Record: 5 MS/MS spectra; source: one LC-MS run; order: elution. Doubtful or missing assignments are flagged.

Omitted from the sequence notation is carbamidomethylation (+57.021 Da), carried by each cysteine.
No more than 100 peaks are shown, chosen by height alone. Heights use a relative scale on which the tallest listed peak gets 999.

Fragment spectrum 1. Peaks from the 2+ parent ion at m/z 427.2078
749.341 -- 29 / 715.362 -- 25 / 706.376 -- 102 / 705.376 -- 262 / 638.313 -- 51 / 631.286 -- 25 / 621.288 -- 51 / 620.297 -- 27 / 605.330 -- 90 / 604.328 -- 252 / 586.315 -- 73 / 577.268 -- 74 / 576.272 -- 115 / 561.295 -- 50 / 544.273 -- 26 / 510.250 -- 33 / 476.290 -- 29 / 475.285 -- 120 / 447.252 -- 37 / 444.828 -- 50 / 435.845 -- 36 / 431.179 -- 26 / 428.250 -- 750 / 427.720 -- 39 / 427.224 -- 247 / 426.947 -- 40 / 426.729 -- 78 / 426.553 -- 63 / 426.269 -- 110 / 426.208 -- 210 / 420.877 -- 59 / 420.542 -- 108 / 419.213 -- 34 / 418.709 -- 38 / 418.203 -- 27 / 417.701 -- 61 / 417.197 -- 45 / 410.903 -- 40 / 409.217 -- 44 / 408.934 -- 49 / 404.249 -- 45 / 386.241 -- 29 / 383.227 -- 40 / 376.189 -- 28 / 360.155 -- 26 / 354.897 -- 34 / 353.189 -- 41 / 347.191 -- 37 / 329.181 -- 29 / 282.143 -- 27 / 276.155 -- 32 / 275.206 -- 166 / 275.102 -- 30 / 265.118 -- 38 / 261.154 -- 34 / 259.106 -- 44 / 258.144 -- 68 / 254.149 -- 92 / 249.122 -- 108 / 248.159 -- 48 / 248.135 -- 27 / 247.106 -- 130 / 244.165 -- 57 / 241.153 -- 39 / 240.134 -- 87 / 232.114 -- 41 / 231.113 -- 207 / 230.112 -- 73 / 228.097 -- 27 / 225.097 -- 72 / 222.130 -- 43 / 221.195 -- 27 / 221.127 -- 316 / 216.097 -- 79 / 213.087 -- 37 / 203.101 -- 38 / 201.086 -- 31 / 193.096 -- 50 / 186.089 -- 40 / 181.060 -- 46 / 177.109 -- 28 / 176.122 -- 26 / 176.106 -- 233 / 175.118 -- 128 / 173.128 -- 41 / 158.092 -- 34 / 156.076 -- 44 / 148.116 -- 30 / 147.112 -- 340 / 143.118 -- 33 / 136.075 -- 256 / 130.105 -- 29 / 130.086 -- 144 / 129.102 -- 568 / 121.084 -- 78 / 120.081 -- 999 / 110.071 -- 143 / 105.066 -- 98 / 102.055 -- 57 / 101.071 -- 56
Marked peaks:
147.112 y1 +K
276.155 y2 +E
347.191 y3 +A
510.250 y4 +Y
638.313 y5 +Q
216.097 b2 +SQ
129.102 y1-18
130.086 y1-17
258.144 y2-18
329.181 y3-18
620.297 y5-18
621.288 y5-17
749.341 y6-17
101.071 imm Q
102.055 imm E
136.075 imm Y
130.105 y1-18 isotope
148.116 y1 isotope
Proposed sequence: SQQYAEK
Match probability: 90%
Alternatives: nothing close
Molecular formula: C36H56N10O14
Calculated monoisotopic mass: 852.3977 Da
Precursor mass error: +3.9 ppm
Share of listed intensity explained: 20%
Bonds covered: 5 of 6

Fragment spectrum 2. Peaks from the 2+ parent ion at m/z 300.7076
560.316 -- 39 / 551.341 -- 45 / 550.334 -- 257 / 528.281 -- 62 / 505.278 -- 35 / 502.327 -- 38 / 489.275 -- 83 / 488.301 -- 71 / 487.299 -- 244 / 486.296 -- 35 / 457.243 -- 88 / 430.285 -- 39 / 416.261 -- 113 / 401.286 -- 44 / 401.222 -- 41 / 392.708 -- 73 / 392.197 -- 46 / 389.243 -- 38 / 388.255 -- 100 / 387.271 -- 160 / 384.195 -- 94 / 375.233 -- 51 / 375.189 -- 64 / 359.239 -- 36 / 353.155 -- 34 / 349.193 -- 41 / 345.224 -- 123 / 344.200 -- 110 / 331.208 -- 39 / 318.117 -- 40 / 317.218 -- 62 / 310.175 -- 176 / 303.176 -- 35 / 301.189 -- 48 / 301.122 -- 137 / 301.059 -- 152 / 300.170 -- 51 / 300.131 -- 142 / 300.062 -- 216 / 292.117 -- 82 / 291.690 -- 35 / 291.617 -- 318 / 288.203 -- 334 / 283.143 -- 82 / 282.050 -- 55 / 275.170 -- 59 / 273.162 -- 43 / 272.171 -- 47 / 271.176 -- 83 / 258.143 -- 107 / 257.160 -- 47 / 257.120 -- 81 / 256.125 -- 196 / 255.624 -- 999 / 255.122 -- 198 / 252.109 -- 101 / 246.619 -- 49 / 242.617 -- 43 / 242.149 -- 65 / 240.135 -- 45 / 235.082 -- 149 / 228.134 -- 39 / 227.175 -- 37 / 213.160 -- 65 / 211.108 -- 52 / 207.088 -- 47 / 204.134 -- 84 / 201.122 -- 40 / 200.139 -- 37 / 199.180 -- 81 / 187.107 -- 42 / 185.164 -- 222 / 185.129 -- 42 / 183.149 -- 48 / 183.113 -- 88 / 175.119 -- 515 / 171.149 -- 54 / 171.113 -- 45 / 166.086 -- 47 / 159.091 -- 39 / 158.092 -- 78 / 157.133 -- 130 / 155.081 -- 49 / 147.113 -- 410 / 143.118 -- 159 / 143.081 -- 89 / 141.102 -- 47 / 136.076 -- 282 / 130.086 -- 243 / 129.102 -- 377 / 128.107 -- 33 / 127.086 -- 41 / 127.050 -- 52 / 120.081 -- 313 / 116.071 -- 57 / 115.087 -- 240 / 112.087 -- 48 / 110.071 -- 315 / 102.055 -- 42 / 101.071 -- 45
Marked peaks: nothing assigned
Proposed sequence: no peptide assigned

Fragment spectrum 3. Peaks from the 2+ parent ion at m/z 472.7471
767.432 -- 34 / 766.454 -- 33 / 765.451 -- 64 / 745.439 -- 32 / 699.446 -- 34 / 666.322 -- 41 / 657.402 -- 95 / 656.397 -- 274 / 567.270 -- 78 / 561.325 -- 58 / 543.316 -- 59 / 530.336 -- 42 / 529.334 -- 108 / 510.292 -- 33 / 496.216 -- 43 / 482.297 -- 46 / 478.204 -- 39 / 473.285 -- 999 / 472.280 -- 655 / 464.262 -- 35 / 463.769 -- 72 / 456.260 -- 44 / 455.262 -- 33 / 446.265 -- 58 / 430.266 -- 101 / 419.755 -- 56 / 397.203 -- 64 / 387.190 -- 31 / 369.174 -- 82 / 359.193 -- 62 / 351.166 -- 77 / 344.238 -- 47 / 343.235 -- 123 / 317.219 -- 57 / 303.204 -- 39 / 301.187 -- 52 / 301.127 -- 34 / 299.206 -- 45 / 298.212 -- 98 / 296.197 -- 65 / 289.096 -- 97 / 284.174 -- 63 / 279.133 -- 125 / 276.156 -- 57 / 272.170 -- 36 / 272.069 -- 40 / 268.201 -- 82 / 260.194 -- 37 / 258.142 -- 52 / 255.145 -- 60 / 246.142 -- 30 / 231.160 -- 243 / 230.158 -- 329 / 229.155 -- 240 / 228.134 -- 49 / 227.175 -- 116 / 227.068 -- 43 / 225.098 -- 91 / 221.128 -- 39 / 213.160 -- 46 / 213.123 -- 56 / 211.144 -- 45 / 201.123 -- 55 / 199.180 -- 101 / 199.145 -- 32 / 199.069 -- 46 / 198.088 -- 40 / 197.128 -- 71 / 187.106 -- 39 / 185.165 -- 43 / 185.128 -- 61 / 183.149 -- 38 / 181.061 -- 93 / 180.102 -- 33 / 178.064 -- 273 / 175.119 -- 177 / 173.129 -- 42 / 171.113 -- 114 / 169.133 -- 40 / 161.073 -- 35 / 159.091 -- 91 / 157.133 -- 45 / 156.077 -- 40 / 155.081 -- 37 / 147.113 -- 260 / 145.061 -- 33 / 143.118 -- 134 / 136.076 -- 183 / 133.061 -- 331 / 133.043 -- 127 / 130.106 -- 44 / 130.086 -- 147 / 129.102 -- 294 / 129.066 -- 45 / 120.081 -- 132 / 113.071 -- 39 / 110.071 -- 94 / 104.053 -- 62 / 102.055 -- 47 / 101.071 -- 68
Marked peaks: nothing assigned
Proposed sequence: none found

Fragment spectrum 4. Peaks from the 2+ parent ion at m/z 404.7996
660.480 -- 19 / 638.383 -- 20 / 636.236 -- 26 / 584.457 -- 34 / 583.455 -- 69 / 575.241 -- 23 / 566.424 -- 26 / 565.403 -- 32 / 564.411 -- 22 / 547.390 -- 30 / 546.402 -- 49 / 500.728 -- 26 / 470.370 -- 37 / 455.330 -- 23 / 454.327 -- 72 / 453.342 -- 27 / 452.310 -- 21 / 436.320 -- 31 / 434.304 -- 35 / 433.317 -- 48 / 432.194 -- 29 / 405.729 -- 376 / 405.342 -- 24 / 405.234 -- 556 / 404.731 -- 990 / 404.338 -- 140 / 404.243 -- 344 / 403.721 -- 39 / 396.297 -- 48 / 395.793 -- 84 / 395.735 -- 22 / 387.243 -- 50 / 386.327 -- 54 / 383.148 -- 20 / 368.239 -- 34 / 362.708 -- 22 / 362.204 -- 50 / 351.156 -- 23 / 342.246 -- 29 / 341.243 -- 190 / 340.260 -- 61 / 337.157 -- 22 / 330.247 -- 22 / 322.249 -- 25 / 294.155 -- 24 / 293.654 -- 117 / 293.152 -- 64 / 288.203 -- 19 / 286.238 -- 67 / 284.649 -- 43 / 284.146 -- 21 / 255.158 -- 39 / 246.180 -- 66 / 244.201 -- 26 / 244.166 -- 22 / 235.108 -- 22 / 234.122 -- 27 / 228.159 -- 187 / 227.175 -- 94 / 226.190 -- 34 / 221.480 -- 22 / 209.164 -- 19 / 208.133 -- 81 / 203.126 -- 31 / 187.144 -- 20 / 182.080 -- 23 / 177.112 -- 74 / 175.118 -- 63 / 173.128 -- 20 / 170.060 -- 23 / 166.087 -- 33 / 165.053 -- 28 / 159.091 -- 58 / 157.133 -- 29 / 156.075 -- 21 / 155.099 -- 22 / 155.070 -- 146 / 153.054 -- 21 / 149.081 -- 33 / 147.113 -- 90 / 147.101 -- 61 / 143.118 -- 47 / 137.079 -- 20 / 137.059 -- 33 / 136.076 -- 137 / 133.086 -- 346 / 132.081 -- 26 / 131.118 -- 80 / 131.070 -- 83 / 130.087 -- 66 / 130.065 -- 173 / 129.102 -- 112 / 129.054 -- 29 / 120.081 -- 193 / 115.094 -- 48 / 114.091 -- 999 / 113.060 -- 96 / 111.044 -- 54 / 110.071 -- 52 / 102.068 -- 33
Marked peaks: nothing assigned
Proposed sequence: none found

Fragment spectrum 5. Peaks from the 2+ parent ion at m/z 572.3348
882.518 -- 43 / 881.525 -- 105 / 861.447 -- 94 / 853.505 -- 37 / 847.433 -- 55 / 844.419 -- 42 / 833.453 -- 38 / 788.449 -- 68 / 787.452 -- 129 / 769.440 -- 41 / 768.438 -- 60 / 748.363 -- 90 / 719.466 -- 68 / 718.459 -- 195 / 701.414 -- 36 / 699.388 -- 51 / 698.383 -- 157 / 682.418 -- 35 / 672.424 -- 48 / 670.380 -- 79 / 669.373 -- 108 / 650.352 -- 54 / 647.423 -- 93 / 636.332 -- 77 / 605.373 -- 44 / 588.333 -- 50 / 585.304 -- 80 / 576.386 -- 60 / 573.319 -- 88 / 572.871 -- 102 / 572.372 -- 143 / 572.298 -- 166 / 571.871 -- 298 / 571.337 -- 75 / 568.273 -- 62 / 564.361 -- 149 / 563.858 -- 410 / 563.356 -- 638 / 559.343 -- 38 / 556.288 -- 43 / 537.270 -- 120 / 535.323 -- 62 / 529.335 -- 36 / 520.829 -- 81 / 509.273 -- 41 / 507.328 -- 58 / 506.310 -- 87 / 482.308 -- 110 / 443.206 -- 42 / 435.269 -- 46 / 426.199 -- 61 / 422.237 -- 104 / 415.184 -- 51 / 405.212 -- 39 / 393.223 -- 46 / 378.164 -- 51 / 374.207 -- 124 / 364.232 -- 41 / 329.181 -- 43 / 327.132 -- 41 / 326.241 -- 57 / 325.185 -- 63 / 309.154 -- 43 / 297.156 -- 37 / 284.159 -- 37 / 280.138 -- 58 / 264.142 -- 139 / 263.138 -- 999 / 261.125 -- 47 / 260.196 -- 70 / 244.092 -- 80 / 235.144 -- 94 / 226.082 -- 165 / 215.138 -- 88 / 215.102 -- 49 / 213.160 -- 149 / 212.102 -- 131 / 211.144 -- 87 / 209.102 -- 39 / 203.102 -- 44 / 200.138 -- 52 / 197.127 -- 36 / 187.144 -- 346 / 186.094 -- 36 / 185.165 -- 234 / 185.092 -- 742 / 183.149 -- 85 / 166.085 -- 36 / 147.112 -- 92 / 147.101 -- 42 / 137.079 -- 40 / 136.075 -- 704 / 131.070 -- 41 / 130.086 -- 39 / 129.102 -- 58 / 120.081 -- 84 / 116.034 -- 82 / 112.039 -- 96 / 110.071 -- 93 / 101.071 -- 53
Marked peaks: nothing assigned
Proposed sequence: no peptide assigned

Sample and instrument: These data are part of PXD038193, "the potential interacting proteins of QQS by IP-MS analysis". Sample origin: Arabidopsis thaliana. Sample conditions: material: anthers; time: flower stage 12-15; genotype: QQS overexpression (35S:QQS-GFP); extract: anti-GFP immunoprecipitation. Protease: trypsin. Data were collected with HCD fragmentation on LTQ.